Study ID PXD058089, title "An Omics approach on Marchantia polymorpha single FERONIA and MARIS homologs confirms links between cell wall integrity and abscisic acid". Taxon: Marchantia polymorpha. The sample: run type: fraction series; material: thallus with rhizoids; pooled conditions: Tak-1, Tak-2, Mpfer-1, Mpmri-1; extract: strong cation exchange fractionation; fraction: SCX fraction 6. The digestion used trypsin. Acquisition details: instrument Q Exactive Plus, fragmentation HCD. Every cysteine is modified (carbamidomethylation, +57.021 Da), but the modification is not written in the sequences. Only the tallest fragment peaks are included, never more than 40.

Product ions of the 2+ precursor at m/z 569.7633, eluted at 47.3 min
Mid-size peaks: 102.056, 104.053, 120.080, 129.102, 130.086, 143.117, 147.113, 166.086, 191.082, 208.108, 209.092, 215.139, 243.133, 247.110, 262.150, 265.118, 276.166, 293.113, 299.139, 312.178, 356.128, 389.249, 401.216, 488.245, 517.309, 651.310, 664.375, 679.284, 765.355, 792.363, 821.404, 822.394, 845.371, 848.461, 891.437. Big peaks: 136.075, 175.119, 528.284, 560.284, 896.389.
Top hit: LEMNYSPER 99%
PTMs: none | Formula: C48H75N13O17S | Calculated monoisotopic mass: 1137.5125 Da | Mass error: -0.4 ppm | Matched intensity: 33% | Cleavages seen: 6 of 8 | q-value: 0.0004 | From protein: DM2 domain-containing protein (Mp_4g15340, A0AAF6BA61) | Residues: 296-304 | Taxon: Marchantia polymorpha | Measured neutral mass: 1137.512 Da
Fragment annotation: 136.075 [Y immonium], 896.389 [y7], 175.119 [y1], 215.139 [a2], 243.133 [b2], 488.245 [y4], 765.355 [y6], 651.310 [y5], 401.216 [y3], 102.056 [E immonium], 104.053 [M immonium]